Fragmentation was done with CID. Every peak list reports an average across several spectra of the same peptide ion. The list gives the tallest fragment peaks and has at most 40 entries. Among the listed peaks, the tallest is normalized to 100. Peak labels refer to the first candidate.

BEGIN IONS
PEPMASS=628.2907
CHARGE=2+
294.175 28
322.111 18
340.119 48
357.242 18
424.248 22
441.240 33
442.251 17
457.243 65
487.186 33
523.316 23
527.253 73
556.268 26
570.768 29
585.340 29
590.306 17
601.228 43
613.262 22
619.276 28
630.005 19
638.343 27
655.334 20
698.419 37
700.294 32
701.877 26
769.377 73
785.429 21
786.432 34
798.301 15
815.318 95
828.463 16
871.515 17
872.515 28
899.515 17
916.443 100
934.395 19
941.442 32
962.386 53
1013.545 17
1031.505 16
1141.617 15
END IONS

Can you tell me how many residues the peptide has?
Peptide length = 10 residues.

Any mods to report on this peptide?
No reportable modification.

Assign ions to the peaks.
294.175 is y2 | 322.111 is b3-H2O | 340.119 is b3 | 441.240 is y3 | 442.251 is y3 iso1 | 487.186 is b4 | 527.253 is y8++ | 556.268 is y4 | 570.768 is y9++ | 601.228 is b5 | 619.276 is precursor-H2O++ | 655.334 is y5 | 700.294 is b6 | 769.377 is y6 | 815.318 is b7 | 916.443 is y7 | 934.395 is a8 | 962.386 is b8

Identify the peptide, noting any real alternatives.
DSHFNVDFFK (confident, 99%)

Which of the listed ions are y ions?
y2, y3, y4, y5, y6, y7, y8 and y9.

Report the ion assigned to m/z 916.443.
Identity of m/z 916.443: y7 - the last 7 residues (FNVDFFK), charge 1+.